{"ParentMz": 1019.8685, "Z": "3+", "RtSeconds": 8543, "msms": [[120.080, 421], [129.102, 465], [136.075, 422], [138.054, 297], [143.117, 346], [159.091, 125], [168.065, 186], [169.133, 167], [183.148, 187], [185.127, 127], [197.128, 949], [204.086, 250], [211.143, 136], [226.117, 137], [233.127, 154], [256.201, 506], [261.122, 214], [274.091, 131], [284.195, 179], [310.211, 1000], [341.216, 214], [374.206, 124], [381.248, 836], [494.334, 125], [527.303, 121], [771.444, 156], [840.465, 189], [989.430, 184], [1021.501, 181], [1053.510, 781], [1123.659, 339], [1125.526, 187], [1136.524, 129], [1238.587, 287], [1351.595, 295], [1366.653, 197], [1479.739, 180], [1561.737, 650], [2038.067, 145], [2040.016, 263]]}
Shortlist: {"(cam)-LLGWIQNKIPYLPITNFNQNWQDGK": "40%", "other": "60%"}
Neutral mass: 3056.584 Da
Fragment assignments:
120.080	F immonium
129.102	y1-H2O
136.075	Y immonium
143.117	a1
159.091	W immonium
256.201	a2
284.195	b2
341.216	b3
374.206	int. IPY
527.303	b4
989.430	y8
1123.659	b9
1136.524	y9
1351.595	y11
1561.737	y13

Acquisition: The material is from Homo sapiens. Sample details: strain: LN308 glioblastoma cell line; material: conditioned medium (secretome); medium: serum-free DMEM; extract: ethanol-precipitated proteins, tryptic digest. The enzyme used for digestion was trypsin. The data come from Q Exactive.